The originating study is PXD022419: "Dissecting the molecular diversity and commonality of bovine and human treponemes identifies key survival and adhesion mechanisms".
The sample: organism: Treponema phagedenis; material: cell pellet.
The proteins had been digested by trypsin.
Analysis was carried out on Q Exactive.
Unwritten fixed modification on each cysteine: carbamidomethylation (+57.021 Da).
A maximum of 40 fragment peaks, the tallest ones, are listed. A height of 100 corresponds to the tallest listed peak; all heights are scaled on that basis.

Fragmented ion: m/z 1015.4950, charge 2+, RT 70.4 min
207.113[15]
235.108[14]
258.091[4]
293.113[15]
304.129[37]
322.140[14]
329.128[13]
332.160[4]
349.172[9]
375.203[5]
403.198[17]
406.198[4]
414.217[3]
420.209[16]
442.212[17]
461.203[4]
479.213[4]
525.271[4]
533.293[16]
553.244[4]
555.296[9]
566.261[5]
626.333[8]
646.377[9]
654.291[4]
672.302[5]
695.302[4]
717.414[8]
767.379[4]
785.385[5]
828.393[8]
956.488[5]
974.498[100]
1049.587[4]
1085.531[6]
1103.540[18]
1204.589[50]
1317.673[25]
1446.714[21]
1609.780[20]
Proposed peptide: SFSVYEITEPCALLASDK
Conf.: 99%
Calculated mass: 2028.9714 Da
Precursor error: +2.0 ppm
Bonds covered: 13 of 17
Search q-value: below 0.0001
Measured neutral mass: 2028.975 Da
Fragment ions:
207.113[15] (a2+)
235.108[14] (b2+)
258.091[4] (PC internal)
293.113[15] (YE internal)
304.129[37] (b3-H2O+)
322.140[14] (b3+)
329.128[13] (PCA internal)
332.160[4] (unassigned)
349.172[9] (y3+)
375.203[5] (unassigned)
403.198[17] (b4-H2O+)
406.198[4] (YEI internal)
414.217[3] (unassigned)
420.209[16] (y4+)
442.212[17] (PCAL internal)
461.203[4] (unassigned)
479.213[4] (SVYE internal)
525.271[4] (unassigned)
533.293[16] (y5+)
553.244[4] (unassigned)
555.296[9] (PCALL internal)
566.261[5] (b5-H2O+)
626.333[8] (PCALLA internal)
646.377[9] (y6+)
654.291[4] (unassigned)
672.302[5] (unassigned)
695.302[4] (b6-H2O+)
717.414[8] (y7+)
767.379[4] (unassigned)
785.385[5] (unassigned)
828.393[8] (unassigned)
956.488[5] (y9-H2O+)
974.498[100] (y9+)
1049.587[4] (unassigned)
1085.531[6] (y10-H2O+)
1103.540[18] (y10+)
1204.589[50] (y11+)
1317.673[25] (y12+)
1446.714[21] (y13+)
1609.780[20] (y14+)